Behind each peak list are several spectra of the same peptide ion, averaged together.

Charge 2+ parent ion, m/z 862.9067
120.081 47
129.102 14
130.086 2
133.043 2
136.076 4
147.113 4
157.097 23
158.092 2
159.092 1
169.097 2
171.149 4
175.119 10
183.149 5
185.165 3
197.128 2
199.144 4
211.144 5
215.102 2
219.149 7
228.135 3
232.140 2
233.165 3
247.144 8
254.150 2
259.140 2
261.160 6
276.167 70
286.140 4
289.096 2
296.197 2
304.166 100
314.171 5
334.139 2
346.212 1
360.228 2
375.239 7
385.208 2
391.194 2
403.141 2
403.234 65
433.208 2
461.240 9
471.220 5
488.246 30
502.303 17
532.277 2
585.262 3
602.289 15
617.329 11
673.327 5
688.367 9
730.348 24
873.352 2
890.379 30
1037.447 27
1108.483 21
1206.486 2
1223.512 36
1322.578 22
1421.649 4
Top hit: [Carbamyl]-LFVVDAFC[Carbamidomethyl]GANPDTR - 99%
Modified residues: carbamylation on the N-terminus and carbamidomethylation on C8
Molecular formula: C75H113N21O24S
Theoretical neutral mass: 1723.7988 Da
From protein: Phosphoenolpyruvate carboxykinase (ATP) (pckA, P22259)
Annotation:
m/z 304.166: b2
m/z 276.167: y2
m/z 403.234: b3
m/z 120.081: imm. F
m/z 1223.512: y11
m/z 890.379: y8
m/z 488.246: y4
m/z 1037.447: y9
m/z 730.348: y7
m/z 157.097: b1
m/z 1322.578: y12
m/z 1108.483: y10
m/z 502.303: b4
m/z 602.289: y5
m/z 129.102: a1
m/z 617.329: b5
m/z 175.119: y1
m/z 461.240: int(FVVD)
m/z 688.367: b6
m/z 247.144: int(FV)
m/z 219.149: int(FV-CO)
m/z 375.239: a3
m/z 471.220: y4-NH3
m/z 314.171: int(VVD)
m/z 673.327: y6
m/z 171.149: int(VV-CO)
m/z 1421.649: y13
m/z 286.140: int(VDA)
m/z 199.144: int(VV)
m/z 585.262: y5-NH3
m/z 133.043: imm. C(cam)
m/z 403.141: int(C[Carbamidomethyl]GAN)
m/z 215.102: int(VD)
m/z 1206.486: y11-NH3
m/z 385.208: int(VVDA)
m/z 433.208: int(VDAF)
m/z 873.352: y8-NH3
m/z 259.140: y2-NH3
m/z 289.096: int(C[Carbamidomethyl]GA)
m/z 158.092: y1-NH3
m/z 334.139: int(DAF)
m/z 391.194: y3
m/z 346.212: int(FVV)

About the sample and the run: Sample source (organism): Escherichia coli. The experiment used HCD for fragmentation.